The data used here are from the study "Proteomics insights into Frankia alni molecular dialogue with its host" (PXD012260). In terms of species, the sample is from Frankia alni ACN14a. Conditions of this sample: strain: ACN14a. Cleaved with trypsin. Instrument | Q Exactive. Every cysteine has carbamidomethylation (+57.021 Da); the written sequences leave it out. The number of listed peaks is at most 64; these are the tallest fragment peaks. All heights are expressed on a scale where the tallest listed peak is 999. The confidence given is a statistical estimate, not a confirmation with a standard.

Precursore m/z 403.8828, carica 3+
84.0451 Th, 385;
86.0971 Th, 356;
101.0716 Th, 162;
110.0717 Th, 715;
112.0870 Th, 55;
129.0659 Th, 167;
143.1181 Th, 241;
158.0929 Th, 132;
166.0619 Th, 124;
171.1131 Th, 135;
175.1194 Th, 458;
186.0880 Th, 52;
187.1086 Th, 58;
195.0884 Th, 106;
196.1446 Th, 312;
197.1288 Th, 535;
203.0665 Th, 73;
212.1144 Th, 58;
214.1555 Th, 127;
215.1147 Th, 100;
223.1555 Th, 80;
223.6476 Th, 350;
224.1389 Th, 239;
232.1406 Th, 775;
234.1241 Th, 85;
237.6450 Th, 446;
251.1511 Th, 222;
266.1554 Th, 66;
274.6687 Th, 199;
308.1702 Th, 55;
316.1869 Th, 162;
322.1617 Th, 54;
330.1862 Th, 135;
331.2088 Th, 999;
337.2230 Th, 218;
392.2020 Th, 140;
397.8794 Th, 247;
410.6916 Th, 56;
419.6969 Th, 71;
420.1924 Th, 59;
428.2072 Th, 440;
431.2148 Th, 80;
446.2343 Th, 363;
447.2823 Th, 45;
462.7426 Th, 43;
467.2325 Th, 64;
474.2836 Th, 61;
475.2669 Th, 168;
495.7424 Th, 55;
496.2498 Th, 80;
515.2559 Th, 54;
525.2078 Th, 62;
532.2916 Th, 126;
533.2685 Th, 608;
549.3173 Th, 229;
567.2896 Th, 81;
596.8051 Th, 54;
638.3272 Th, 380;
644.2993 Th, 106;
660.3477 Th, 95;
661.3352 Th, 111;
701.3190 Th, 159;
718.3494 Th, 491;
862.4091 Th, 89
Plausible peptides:
1. QIIHGQSDVGR (near certain)
Modified residues: none; Theoretical neutral mass: 1208.6262 Da; Precursor mass error: +0.3 ppm; Matched intensity: 72%; Bonds covered: 8 of 10; Protein: Probable adenylyltransferase/sulfurtransferase MoeZ (moeB, Q0RD00); Organism: Frankia alni
Assignments: y1+ 175.1194 | y2+ 232.1406 | y3+ 331.2088 | y4+ 446.2343 | y5+ 533.2685 | y7+ 718.3494 | y8++ 428.2072 | b5+ 549.3173 | y1-NH3+ 158.0929 | y2-NH3+ 215.1147 | y5-H2O+ 515.2559 | y6-NH3+ 644.2993 | y6-H2O++ 322.1617 | y7-NH3+ 701.3190 | y8-NH3++ 419.6969 | b2-H2O+ 224.1389 | b3-H2O+ 337.2230 | b4-H2O+ 474.2836 | b4-NH3+ 475.2669 | b4-H2O++ 237.6450 | b5-NH3+ 532.2916 | b5-H2O++ 266.1554 | b6-NH3+ 660.3477 | b6-H2O++ 330.1862 | b8-NH3+ 862.4091 | b8-H2O++ 431.2148 | a1+ 101.0716 | a2+ 214.1555 | precursor-H2O+++ 397.8794 | int(GQ) 186.0880 | int(HG) 195.0884 | int(SD) 203.0665 | int(IH-CO) 223.1555 | int(IH) 251.1511 | int(IHG) 308.1702 | immonium Q-NH3 84.0451 | immonium L/I 86.0971 | immonium H 110.0717 | immonium R-NH3 112.0870